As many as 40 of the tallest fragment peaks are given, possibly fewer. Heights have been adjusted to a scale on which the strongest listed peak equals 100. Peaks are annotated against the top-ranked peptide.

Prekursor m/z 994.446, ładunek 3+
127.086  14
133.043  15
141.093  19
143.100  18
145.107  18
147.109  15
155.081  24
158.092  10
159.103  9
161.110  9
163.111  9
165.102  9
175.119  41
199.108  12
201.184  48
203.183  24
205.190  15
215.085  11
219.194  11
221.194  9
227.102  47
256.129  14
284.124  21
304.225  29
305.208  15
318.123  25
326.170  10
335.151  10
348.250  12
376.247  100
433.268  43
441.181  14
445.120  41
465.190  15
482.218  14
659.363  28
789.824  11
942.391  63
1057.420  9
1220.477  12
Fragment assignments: 127.086 (internal GP-CO), 133.043 (immonium C(cam)), 155.081 (internal GP), 158.092 (y1-NH3), 175.119 (y1), 199.108 (internal PE-CO), 227.102 (internal PE), 256.129 (internal PGT), 284.124 (internal GPE), 305.208 (intact tag), 318.123 (y2-NH3), 326.170 (internal PEV), 335.151 (y2), 348.250 (a1), 376.247 (b1), 433.268 (b2), 465.190 (y3-NH3), 482.218 (y3), 659.363 (b4), 789.824 (y12 2+), 942.391 (y7), 1057.420 (y8), 1220.477 (y9)
Possible peptides:
- [iTRAQ8plex]-AGPEVSSPGTSESRDYDSNC[Carbamidomethyl]VFC[Carbamidomethyl]R | probable
Mods: an iTRAQ 8-plex tag on the N-terminus, carbamidomethylation on C20 and carbamidomethylation on C23
Calculated monoisotopic mass: 2980.3234 Da
Share of listed intensity explained: 65%
Backbone bonds with an ion: 10 of 23
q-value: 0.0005
Source protein: Adenosine 5'-monophosphoramidase HINT3 (Hint3, Q8K3P7)
Neutral mass: 2980.316 Da

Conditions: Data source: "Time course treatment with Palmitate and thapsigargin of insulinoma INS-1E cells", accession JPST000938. Source organism: Rattus rattus. Experimental condition: material: INS-1E insulinoma cells; strain: INS-1E. Digestion: trypsin. Measured on LTQ Orbitrap Velos (HCD).